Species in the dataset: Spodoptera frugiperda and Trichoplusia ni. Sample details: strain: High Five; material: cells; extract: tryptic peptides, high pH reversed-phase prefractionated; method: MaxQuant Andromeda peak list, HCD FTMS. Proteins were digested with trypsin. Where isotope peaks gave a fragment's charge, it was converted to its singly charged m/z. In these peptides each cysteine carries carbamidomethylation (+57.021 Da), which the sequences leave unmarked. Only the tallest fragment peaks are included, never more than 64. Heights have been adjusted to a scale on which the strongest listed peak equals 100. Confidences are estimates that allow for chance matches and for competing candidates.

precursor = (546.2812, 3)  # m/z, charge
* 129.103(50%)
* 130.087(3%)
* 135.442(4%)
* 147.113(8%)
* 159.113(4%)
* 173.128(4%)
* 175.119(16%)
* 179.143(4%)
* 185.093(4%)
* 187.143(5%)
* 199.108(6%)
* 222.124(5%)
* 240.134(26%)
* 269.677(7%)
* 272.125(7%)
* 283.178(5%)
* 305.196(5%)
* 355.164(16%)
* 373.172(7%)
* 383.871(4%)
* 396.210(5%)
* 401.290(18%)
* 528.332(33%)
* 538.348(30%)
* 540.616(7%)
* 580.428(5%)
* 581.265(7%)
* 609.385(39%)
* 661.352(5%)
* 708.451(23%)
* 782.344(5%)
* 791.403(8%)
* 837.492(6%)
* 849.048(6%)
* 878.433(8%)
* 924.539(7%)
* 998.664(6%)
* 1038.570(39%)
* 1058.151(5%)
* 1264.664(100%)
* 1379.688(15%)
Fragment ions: 175.119 is y1 +R, 401.290 is y3 +LI, 538.348 is y4 +H, 269.677 is y4^2+, 609.385 is y5 +A, 305.196 is y5^2+, 708.451 is y6 +V, 837.492 is y7 +E, 924.539 is y8 +S, 1038.570 is y9 +N, 1264.664 is y11 +PE, 1379.688 is y12 +D, 373.172 is b3 +EKD, 240.134 is b2-H2O, 355.164 is b3-H2O, 581.265 is b5-H2O, 782.344 is b7-H2O
Putative peptide: EKDPENSEVAHLIR, near certain
Mods: none
Elemental formula: C69H113N21O25
Share of listed intensity explained: 65%
Bond coverage: 10 of 13
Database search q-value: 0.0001